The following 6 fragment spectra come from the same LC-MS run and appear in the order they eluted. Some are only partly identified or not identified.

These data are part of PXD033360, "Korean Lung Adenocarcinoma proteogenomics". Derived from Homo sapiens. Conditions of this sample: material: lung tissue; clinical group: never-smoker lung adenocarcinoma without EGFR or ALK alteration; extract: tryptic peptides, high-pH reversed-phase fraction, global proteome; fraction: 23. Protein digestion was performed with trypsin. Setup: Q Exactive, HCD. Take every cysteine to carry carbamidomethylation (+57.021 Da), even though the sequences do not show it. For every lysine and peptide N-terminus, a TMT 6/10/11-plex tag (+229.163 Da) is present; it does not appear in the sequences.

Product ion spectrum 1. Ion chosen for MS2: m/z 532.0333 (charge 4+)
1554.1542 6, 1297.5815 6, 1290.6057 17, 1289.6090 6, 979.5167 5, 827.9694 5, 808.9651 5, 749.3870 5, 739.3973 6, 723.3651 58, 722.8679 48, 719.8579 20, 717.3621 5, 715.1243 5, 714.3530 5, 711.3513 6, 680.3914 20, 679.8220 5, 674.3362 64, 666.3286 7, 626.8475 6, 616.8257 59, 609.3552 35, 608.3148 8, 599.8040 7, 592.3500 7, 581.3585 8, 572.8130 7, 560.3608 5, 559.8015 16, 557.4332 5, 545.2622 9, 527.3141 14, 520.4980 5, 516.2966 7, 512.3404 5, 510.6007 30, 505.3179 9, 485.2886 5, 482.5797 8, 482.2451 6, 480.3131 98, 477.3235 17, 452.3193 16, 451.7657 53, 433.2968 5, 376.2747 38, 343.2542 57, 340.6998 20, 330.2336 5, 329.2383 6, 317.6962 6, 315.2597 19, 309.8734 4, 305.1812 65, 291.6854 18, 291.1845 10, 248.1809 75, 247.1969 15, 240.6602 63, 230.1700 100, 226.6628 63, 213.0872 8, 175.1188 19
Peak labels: 376.2747 [y(1)+ +K], 477.3235 [y(2)+ +T], 592.3500 [y(3)+ +D], 451.7657 [y(6)++ +GPR], 559.8015 [y(8)++ +SE], 616.8257 [y(9)++ +N], 674.3362 [y(10)++ +D], 722.8679 [y(11)++ +P], 482.2451 [y(11)+++], 343.2542 [b(1)+ +L], 480.3131 [b(2)+ +H], 240.6602 [b(2)++], 609.3552 [b(3)+ +E], 305.1812 [b(3)++], 680.3914 [b(4)+ +A], 340.6998 [b(4)++], 608.3148 [y(9)-NH3++], 714.3530 [y(11)-NH3++], 315.2597 [a(1)+], 452.3193 [a(2)+], 581.3585 [a(3)+], 213.0872 [int. PD], 230.1700 [whole tag], 482.5797 [y(11)+++ isotope], 723.3651 [y(11)++ isotope]
Top hit: LHEAPDNSEGPRDTK isolated at M+1 [very strong, 99%]
Source protein: Microtubule cross-linking factor 2 (MTCL2, O94964) | Taxon: Homo sapiens

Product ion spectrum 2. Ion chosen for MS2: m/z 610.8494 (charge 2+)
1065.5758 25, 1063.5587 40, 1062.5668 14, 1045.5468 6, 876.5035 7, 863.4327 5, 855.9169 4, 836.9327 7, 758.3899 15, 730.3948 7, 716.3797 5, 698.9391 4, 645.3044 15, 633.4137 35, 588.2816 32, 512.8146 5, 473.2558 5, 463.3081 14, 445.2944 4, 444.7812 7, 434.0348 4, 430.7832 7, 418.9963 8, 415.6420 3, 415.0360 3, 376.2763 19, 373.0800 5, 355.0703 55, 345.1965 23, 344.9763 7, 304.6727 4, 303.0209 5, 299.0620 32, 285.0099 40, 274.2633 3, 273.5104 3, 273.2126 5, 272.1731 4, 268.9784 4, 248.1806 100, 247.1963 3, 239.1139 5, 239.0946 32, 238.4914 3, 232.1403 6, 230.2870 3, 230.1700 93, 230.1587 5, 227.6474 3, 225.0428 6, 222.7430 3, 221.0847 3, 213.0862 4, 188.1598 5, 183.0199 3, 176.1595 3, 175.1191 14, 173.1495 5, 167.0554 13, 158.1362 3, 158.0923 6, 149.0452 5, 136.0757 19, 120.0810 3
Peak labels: 376.2763 [y(1)+ +K], 463.3081 [y(2)+ +S], 633.4137 [y(4)+ +GL], 876.5035 [y(6)+ +QN(deam)], 345.1965 [b(1)+ +D], 473.2558 [b(2)+ +Q], 588.2816 [b(3)+ +N(deam)], 645.3044 [b(4)+ +G], 758.3899 [b(5)+ +L], 445.2944 [y(2)-H2O+], 730.3948 [a(5)+], 230.1700 [whole tag]
Top hit: DQN(deam)GLSK [very strong, 99%]
Source protein: Heterogeneous nuclear ribonucleoprotein A0 (HNRNPA0, Q13151) | Taxon: Homo sapiens

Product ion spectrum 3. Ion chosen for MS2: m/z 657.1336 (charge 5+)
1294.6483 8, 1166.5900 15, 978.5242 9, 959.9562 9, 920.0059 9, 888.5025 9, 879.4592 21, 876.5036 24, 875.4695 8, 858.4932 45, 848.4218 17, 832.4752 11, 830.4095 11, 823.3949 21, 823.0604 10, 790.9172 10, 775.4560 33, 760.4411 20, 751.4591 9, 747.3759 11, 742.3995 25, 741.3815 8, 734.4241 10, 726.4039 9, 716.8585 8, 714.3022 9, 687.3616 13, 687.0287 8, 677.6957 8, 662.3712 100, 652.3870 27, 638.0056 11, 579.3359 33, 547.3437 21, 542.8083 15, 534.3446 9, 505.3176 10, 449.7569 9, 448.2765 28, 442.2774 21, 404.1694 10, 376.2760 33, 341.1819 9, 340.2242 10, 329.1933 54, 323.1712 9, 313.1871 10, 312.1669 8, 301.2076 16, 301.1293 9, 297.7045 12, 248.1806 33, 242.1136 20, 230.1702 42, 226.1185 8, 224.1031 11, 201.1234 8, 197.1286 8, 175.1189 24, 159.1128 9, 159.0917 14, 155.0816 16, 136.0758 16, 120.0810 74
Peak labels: 175.1189 [y(1)+ +R], 329.1933 [y(3)+ +PG], 442.2774 [y(4)+ +L], 579.3359 [y(5)+ +H], 742.3995 [y(6)+ +Y], 879.4592 [y(7)+ +H], 978.5242 [y(8)+ +V], 1166.5900 [y(10)+ +GM], 1294.6483 [y(11)+ +Q], 301.2076 [b(1)+ +A], 448.2765 [b(2)+ +F], 547.3437 [b(3)+ +V], 662.3712 [b(4)+ +D], 775.4560 [b(5)+ +L], 876.5036 [b(6)+ +T], 312.1669 [y(3)-NH3+], 858.4932 [b(6)-H2O+], 155.0816 [int. PG], 224.1031 [int. PGS-H2O], 242.1136 [int. PGS], 301.1293 [int. HY], 341.1819 [int. PGSV], 120.0810 [imm. F], 136.0758 [imm. Y], 230.1702 [whole tag]
Top hit: AFVDLTFPGSVLEDEHQGMVHYHLPGR isolated at M+1 [very strong, 98%]
Source protein: Phospholipid-transporting ATPase ABCA3 (ABCA3, Q99758) | Taxon: Homo sapiens

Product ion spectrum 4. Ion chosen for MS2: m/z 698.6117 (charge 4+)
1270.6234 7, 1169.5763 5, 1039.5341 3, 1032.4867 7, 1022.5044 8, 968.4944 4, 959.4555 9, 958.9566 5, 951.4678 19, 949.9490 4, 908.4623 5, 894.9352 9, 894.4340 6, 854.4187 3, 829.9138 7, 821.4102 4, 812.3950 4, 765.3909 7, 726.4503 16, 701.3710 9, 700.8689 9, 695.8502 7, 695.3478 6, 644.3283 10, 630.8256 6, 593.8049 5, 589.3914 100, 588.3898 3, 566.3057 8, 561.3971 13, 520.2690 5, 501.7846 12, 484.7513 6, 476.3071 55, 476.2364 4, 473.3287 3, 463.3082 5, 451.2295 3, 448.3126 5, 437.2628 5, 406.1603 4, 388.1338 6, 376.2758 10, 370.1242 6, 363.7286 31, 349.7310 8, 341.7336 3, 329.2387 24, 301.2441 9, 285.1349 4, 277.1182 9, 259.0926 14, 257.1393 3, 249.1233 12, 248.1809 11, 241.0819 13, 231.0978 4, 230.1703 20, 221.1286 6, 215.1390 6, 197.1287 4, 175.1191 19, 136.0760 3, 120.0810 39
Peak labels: 175.1191 [y(1)+ +R], 451.2295 [y(3)+ +FE], 968.4944 [y(7)+], 484.7513 [y(7)++], 1039.5341 [y(8)+ +A], 520.2690 [y(8)++], 593.8049 [y(9)++ +F], 644.3283 [y(10)++ +T], 700.8689 [y(11)++ +I], 765.3909 [y(12)++ +E], 829.9138 [y(13)++ +E], 894.4340 [y(14)++ +E], 958.9566 [y(15)++ +E], 1032.4867 [y(16)++ +F], 329.2387 [b(1)+ +V], 476.3071 [b(2)+ +F], 589.3914 [b(3)+ +L], 726.4503 [b(4)+ +H], 363.7286 [b(4)++], 437.2628 [b(5)++ +F], 501.7846 [b(6)++ +E], 566.3057 [b(7)++ +E], 630.8256 [b(8)++ +E], 695.3478 [b(9)++ +E], 854.4187 [y(6)-NH3+], 951.4678 [y(7)-NH3+], 476.2364 [y(7)-NH3++], 1022.5044 [y(8)-NH3+], 1169.5763 [y(9)-NH3+], 1270.6234 [y(10)-NH3+], 949.9490 [y(15)-H2O++], 301.2441 [a(1)+], 448.3126 [a(2)+], 561.3971 [a(3)+], 197.1287 [int. IT-H2O], 215.1390 [int. IT], 221.1286 [int. TF-CO], 231.0978 [int. EE-CO], 241.0819 [int. EE-H2O], 249.1233 [int. TF], 257.1393 [int. HF-CO], 259.0926 [int. EE], 277.1182 [int. FE], 285.1349 [int. HF], 370.1242 [int. EEE-H2O], 388.1338 [int. EEE], 406.1603 [int. FEE], 120.0810 [imm. F], 136.0760 [imm. Y], 230.1703 [whole tag], 695.8502 [b(9)++ isotope], 701.3710 [y(11)++ isotope], 894.9352 [y(14)++ isotope], 959.4555 [y(15)++ isotope]
Top hit: VFLHFEEEEITFAPTYRFER isolated at M+2 [very strong, 99%]
Source protein: Phosphatidylinositol 3,4,5-trisphosphate 5-phosphatase 1 (INPP5D, Q92835) | Taxon: Homo sapiens

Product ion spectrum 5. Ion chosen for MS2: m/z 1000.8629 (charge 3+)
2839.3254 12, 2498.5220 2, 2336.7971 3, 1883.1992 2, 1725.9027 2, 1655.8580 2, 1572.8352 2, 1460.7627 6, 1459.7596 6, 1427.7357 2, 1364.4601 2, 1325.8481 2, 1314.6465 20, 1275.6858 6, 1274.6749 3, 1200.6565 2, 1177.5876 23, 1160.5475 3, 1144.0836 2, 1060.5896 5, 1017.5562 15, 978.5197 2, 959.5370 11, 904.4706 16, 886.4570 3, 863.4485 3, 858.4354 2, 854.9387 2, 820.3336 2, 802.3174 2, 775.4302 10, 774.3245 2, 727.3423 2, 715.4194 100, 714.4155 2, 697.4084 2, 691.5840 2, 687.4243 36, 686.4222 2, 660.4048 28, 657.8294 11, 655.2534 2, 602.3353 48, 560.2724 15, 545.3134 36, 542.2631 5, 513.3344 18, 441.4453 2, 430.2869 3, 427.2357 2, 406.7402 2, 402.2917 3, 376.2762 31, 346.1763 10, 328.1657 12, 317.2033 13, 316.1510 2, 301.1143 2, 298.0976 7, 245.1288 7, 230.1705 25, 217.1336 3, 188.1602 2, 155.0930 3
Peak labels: 376.2762 [y(1)+ +K], 513.3344 [y(2)+ +H], 660.4048 [y(3)+ +F], 775.4302 [y(4)+ +D], 904.4706 [y(5)+ +E], 1017.5562 [y(6)+ +I], 1177.5876 [y(7)+ +C], 1314.6465 [y(8)+ +H], 657.8294 [y(8)++], 1427.7357 [y(9)+ +I], 1725.9027 [y(13)+], 863.4485 [y(13)++], 317.2033 [b(1)+ +S], 430.2869 [b(2)+ +L], 545.3134 [b(3)+ +D], 602.3353 [b(4)+ +G], 715.4194 [b(5)+ +I], 959.5370 [b(7)+ +PF], 1060.5896 [b(8)+ +T], 1274.6749 [b(10)+ +VD], 1459.7596 [b(13)+ +AGG], 1572.8352 [b(14)+ +L], 886.4570 [y(5)-H2O+], 1160.5475 [y(7)-NH3+], 854.9387 [y(13)-NH3++], 697.4084 [b(5)-H2O+], 402.2917 [a(2)+], 687.4243 [a(5)+], 217.1336 [int. PF-CO], 245.1288 [int. PF], 298.0976 [int. HC], 301.1143 [int. DAGG], 316.1510 [int. TVD], 328.1657 [int. PFT-H2O], 346.1763 [int. PFT], 560.2724 [int. PFTVD], 230.1705 [whole tag], 1275.6858 [b(10)+ isotope], 1460.7627 [b(13)+ isotope]
Top hit: SLDGIPFTVDAGGLIHCIEDFHK isolated at M+1 [very strong, 99%]
Source protein: Lipoma-preferred partner (LPP, Q93052) | Taxon: Homo sapiens

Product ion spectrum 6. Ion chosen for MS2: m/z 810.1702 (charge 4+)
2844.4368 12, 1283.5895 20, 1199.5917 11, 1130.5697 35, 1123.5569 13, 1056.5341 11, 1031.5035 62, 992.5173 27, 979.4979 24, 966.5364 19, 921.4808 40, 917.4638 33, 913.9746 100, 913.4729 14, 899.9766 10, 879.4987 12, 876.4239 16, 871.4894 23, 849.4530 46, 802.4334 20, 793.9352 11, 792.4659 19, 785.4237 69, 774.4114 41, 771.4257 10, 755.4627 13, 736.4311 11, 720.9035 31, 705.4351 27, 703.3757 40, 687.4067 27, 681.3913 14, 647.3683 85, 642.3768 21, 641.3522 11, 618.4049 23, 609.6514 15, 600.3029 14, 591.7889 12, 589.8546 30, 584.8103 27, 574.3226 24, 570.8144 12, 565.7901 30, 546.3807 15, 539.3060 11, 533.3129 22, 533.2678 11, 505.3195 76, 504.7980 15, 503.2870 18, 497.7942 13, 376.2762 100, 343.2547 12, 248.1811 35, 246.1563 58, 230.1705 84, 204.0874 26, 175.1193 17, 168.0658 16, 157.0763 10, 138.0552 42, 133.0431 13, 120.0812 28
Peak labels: 175.1193 [y(1)+ +R], 246.1563 [y(2)+ +A], 343.2547 [b(1)+ +I], 503.2870 [b(2)+ +C], 574.3226 [b(3)+ +A], 687.4067 [b(4)+ +L], 802.4334 [b(5)+ +D], 917.4638 [b(6)+ +D], 1031.5035 [b(7)+ +N], 1130.5697 [b(8)+ +V], 120.0812 [imm. F], 133.0431 [imm. C(cam)], 230.1705 [whole tag]
Top hit: ICALDDNVCMAFAGLTADARIVINRAR isolated at M+2 [weak, 55%]; or ICALDDNVCMAFAGLTADARIVIN(deam)RAR isolated at M+1 [very weak, 35%]
Deamidation and a 13C precursor both add about 1 Da.
Source protein: Proteasome subunit alpha type-7 (PSMA7, O14818) | Taxon: Homo sapiens